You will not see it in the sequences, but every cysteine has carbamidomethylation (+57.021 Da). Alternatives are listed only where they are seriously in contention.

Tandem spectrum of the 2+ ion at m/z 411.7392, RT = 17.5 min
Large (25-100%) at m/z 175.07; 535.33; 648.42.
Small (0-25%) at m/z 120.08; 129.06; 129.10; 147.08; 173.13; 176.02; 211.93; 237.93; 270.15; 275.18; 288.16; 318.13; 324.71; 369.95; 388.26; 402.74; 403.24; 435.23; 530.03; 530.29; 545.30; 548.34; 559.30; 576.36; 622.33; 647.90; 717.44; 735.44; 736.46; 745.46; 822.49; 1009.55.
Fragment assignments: y3 +GAK at 275.18, y4 +L at 388.26, y5 +F at 535.33, y6 +L at 648.42, y6^2 at 324.71, y7 +S at 735.44, b2 +SS at 175.07, b3 +L at 288.16, b4 +F at 435.23, y1-H2O at 129.10, y7-H2O at 717.44, b3-H2O at 270.15, b5-H2O at 530.29, a2 at 147.08, precursor-H2O^2 at 402.74, precursor-NH3^2 at 403.24
Peptide candidates: {"SSLFLGAK": "confident"}
Modified residues: none; Bonds covered: 5 of 7; Measured neutral mass: 821.464 Da; Residues whose order the peaks leave open: G6-K8

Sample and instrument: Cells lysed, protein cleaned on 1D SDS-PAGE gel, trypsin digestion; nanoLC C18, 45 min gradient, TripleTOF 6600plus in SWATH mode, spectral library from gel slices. Sample conditions: organism: Schwanniomyces etchellsii; strain: CECT 11406; material: yeast cells. Digest: trypsin. Mass spectrometer: TripleTOF 6600+.